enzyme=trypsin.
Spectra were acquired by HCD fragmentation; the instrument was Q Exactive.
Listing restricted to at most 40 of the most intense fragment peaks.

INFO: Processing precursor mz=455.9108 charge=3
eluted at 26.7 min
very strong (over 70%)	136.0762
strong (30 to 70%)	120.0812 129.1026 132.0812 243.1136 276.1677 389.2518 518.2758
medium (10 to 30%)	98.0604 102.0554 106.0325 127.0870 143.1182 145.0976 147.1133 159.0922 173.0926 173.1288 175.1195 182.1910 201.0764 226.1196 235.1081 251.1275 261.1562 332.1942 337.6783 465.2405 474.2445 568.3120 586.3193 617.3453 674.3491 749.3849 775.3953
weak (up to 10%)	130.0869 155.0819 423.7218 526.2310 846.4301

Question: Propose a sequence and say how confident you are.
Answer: KQVETYVWANK 99%

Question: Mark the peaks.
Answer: 102.0554 -> imm. E, 129.1026 -> y1-18, 130.0869 -> y1-17, 136.0762 -> imm. Y, 147.1133 -> y1, 159.0922 -> imm. W, 251.1275 -> y4-17(2+), 261.1562 -> y2, 332.1942 -> y3, 518.2758 -> y4, 568.3120 -> b5-18, 586.3193 -> b5, 617.3453 -> y5, 749.3849 -> b6

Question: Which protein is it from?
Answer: Protein AIG2 B (AIG2B, Q9MBH2, Arabidopsis thaliana), residues 103 to 113; it is shared, with other genes numbering 1.

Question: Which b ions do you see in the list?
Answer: b5 and b6.